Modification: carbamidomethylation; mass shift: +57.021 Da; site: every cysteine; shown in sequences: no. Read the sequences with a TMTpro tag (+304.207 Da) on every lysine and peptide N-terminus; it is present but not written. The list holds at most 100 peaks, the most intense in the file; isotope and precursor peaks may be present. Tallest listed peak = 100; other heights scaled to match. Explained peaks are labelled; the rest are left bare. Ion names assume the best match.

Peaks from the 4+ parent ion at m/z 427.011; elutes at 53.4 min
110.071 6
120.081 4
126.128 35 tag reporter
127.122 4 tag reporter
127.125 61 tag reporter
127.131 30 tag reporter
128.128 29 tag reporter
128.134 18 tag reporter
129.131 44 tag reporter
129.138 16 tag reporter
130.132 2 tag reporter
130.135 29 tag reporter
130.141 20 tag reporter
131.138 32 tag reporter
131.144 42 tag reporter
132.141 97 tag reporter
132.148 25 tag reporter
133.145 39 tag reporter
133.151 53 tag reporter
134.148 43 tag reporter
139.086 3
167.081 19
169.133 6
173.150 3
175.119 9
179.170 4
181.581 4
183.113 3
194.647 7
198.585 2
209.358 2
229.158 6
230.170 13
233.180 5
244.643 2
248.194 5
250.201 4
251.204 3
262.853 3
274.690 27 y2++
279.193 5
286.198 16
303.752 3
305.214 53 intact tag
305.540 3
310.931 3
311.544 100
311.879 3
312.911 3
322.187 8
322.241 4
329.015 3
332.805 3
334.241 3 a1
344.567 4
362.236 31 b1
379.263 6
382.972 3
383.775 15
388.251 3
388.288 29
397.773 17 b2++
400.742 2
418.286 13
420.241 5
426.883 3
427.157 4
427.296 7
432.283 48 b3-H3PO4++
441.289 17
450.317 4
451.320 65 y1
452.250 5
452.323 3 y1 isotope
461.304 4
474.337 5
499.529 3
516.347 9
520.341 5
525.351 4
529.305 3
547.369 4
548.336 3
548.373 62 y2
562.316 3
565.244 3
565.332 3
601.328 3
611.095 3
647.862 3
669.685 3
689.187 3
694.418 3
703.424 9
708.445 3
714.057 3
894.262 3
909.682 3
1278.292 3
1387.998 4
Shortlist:
#1 GKS(ph)PVPK (confidence 98%)
Calculated monoisotopic mass: 1704.0157 Da
Explained intensity: 66%
Cleavages seen: 4 of 6
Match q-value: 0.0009
Source protein: Neurofilament medium polypeptide (NEFM, P07197)
Species: Homo sapiens

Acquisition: Sample source (organism): Homo sapiens. Digestion protease: trypsin. Acquired on Orbitrap Fusion Lumos with HCD.